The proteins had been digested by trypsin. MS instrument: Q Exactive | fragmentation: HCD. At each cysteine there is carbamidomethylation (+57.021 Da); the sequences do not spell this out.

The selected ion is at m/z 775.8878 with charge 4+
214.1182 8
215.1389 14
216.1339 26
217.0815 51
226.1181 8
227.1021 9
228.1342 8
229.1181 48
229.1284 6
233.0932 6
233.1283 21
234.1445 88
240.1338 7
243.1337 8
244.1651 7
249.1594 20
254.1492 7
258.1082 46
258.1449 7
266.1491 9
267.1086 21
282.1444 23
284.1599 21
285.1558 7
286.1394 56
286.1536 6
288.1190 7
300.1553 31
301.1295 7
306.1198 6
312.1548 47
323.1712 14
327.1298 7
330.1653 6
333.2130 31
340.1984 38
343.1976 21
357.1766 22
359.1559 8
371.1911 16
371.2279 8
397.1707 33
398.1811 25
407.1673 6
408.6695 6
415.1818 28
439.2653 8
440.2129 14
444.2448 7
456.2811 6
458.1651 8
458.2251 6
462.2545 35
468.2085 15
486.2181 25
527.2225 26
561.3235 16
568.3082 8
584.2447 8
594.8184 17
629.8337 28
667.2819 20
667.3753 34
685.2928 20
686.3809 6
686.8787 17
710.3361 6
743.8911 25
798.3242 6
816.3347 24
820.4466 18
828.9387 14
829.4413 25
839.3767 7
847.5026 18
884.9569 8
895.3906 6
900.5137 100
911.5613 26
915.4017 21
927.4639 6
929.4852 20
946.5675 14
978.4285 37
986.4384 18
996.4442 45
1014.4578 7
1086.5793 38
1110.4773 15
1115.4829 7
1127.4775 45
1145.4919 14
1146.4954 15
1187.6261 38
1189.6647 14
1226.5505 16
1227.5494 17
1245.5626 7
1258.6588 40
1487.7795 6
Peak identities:
* 234.1445 = y(2) +SK
* 333.2130 = y(3) +V
* 462.2545 = y(4) +E
* 561.3235 = y(5) +V
* 900.5137 = y(8) +PNK
* 1086.5793 = y(10) +GE
* 1187.6261 = y(11) +T
* 1258.6588 = y(12) +A
* 629.8337 = y(12) 2+
* 686.3809 = y(13) 2+ +I
* 743.8911 = y(14) 2+ +D
* 828.9387 = y(16) 2+ +GI
* 217.0815 = b(2) +ES
* 330.1653 = b(3) +I
* 1014.4578 = b(9)
* 1145.4919 = b(10) +M
* 216.1339 = y(2)-H2O
* 444.2448 = y(4)-H2O
* 884.9569 = y(17)-NH3 2+
* 312.1548 = b(3)-H2O
* 895.3906 = b(8)-H2O
* 996.4442 = b(9)-H2O
* 1127.4775 = b(10)-H2O
* 1226.5505 = b(11)-H2O
* 258.1082 = int AEG
* 282.1444 = int VAE-H2O
* 286.1394 = int GID
* 288.1190 = int EGT
* 300.1553 = int VAE
* 340.1984 = int PNK
* 343.1976 = int IATG
* 357.1766 = int VAEG
* 359.1559 = int ATGE
* 371.1911 = int AEGI
* 398.1811 = int PYH
* 415.1818 = int EGID
* 439.2653 = int PNKV
* 456.2811 = int KVEV
* 527.2225 = int PYHE
* 568.3082 = int PNKVE
* 584.2447 = int PYHEG
* 667.3753 = int PNKVEV
* 685.2928 = int PYHEGT
* 829.4413 = y(16) 2+ isotope
* 1146.4954 = b(10) isotope
* 1227.5494 = b(11)-H2O isotope
Shortlist:
  ESIPYHEGTMVAEGIDIATGEPNKVEVSK	0.99
Molecular formula: C134H214N34O48S
Precursor mass error: +4.8 ppm
Share of listed intensity explained: 63%
Cleavages seen: 15 of 28
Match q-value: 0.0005
Measured neutral mass: 3099.522 Da
Order not fixed by the main ion series: E1-S2, P4-T9, V11-E13, G14-I15, G20-E21, P22-K24, S28-K29